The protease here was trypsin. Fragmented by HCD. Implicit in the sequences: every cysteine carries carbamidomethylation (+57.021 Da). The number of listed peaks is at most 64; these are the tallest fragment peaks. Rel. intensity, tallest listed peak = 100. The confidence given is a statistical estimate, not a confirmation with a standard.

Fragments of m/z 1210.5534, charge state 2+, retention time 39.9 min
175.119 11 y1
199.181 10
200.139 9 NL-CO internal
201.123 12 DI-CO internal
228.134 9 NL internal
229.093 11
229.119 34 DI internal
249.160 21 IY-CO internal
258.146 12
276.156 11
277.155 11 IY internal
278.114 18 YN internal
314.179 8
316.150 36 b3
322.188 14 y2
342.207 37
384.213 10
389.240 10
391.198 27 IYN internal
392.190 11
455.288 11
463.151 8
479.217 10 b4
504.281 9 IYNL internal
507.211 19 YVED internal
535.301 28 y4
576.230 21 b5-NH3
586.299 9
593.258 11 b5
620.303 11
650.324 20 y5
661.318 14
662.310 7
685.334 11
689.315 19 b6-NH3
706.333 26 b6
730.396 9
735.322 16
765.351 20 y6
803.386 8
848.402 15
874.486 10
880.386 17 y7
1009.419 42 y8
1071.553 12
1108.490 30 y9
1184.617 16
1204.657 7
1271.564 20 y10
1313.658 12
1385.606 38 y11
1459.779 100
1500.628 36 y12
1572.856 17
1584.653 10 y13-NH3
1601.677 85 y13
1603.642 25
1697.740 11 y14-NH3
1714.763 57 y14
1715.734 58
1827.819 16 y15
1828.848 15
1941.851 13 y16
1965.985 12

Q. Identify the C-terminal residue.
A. It is arginine (R).

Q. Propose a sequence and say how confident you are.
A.
1) SDIYNLLTDNYVEDDDNVFR | near certain, 99%